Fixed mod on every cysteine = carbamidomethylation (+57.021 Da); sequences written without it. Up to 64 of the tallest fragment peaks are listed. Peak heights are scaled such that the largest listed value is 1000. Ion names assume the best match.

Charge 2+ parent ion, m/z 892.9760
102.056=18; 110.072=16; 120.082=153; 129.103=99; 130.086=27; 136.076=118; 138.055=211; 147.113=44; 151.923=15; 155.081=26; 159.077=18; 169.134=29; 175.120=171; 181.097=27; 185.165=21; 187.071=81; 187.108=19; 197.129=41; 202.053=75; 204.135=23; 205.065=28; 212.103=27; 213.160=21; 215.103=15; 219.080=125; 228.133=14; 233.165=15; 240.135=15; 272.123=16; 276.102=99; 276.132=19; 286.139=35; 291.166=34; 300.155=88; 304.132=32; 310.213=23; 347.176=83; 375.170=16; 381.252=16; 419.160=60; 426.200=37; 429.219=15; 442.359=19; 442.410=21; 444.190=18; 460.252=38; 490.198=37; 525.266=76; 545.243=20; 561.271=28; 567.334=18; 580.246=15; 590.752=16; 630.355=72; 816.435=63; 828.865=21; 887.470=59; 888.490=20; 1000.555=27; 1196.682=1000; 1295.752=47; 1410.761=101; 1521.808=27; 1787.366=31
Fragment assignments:
y11: 1196.682
y1: 175.120
b2: 219.080
y13: 1410.761
b3: 276.102
a4: 347.176
b6-CH4SO: 525.266
y6: 630.355
y7: 816.435
M[+15.9949]GVD internal: 419.160
y8: 887.470
y12: 1295.752
VP internal: 197.129
y4: 460.252
b5-CH4SO: 426.200
b5: 490.198
GID internal: 286.139
M[+15.9949]GV internal: 304.132
VP-CO internal: 169.134
M[+15.9949]G internal: 205.065
b3-CH4SO: 212.103
y9: 1000.555
b2-CH4SO: 155.081
PVL internal: 310.213
VL-CO internal: 185.165
VL internal: 213.160
VD-CO internal: 187.108
PVLAW internal: 567.334
GVD internal: 272.123
PVLA internal: 381.252
b4: 375.170
VD internal: 215.103
GIG internal: 228.133
Candidates, best first:
#1 AM[+15.9949]GVDVPVLAWGIGIDR, high, 99%
Modified residues: oxidation on M2
Chemical formula: C80H129N21O23S
Monoisotopic mass: 1783.9291 Da
Mass error: +4.7 ppm
Intensity explained: 65%
Backbone bonds with an ion: 11 of 16
Protein match: phenylalanine--tRNA ligase (pheS, A0A0B7GVG9)
Residues: 473-489
Precursor neutral mass: 1783.937 Da
Residues the ladder does not order: A1-M2, P7-V8, G12-I13, G14-D16

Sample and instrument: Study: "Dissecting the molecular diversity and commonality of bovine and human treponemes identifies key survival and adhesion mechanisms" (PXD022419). Sample conditions: material: cell pellet. Peptides were produced with trypsin as the protease. Instrument: Q Exactive.